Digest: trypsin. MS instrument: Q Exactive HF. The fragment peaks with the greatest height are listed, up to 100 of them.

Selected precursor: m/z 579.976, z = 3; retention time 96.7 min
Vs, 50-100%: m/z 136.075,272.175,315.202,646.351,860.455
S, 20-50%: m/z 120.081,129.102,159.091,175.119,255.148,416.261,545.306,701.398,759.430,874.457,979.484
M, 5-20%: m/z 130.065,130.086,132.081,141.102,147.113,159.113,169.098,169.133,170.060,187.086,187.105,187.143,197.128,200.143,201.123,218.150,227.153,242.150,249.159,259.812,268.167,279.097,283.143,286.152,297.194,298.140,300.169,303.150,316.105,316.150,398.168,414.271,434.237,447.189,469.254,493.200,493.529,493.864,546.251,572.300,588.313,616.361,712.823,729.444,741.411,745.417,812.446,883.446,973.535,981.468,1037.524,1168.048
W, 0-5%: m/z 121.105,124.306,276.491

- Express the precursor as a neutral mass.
  Neutral mass: 1736.906 Da; formula: (m/z − 1.00728) × 3.

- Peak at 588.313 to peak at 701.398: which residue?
  Here the gap is 113.085, a match for leucine or isoleucine (L/I) with its residue mass of 113.084.

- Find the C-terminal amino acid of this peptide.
  R = arginine.

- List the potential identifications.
  KSFAPGLYDLTELQR
Conf.: near certain

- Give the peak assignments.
  y5 = 646.35 | imm Y = 136.08 | y4 = 545.31 | b7 = 701.40 | b9 = 979.48 | y7 = 874.46 | y1 = 175.12 | y3 = 416.26 | imm F = 120.08 | y6 = 759.43 | b6 = 588.31 | int. PGLYD = 546.25 | b4 = 434.24 | y8 = 1037.52 | int. PGL = 268.17 | y6-18 = 741.41 | y2-17 = 286.15

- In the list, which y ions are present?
  y1, y3, y4, y5, y6, y7 and y8.

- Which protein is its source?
  DNA topoisomerase 3 (topB, A0ABM5M4I6), residues 267 to 281.

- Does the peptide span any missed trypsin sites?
  1 left uncut: after K1.